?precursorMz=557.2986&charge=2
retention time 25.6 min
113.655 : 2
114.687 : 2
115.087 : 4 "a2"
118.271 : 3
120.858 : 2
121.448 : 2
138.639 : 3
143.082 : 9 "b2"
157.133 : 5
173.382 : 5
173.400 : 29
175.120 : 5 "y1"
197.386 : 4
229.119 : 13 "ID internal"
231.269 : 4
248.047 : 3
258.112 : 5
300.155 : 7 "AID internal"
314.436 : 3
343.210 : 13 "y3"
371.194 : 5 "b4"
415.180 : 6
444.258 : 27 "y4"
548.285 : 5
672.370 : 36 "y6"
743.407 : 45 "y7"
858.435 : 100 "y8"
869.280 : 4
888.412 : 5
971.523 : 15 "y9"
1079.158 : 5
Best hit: AAIDAN[+0.9840]ITPAR
Confidence: 95%
Modifications: deamidation on N6; Elemental formula: C47H80N14O17; Calculated monoisotopic mass: 1112.5826 Da; Mass error: +0.1 ppm; Bonds covered: 7 of 10; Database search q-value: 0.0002; Species: Ferrimicrobium acidiphilum; Stretches of unproven order: N6-I7, P9-A10

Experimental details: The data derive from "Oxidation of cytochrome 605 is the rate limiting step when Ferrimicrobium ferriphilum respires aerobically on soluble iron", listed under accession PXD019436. organism=Ferrimicrobium acidiphilum DSM 19497. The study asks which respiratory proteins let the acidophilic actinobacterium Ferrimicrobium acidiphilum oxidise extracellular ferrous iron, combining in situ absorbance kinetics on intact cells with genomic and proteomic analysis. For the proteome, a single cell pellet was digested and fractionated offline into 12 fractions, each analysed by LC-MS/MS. Experimental condition: run type: fraction series; strain: DSM 19497; material: cells; fraction: basic reverse phase fraction 04. Digestion of the proteins employed trypsin. These are HCD spectra acquired on Orbitrap Fusion.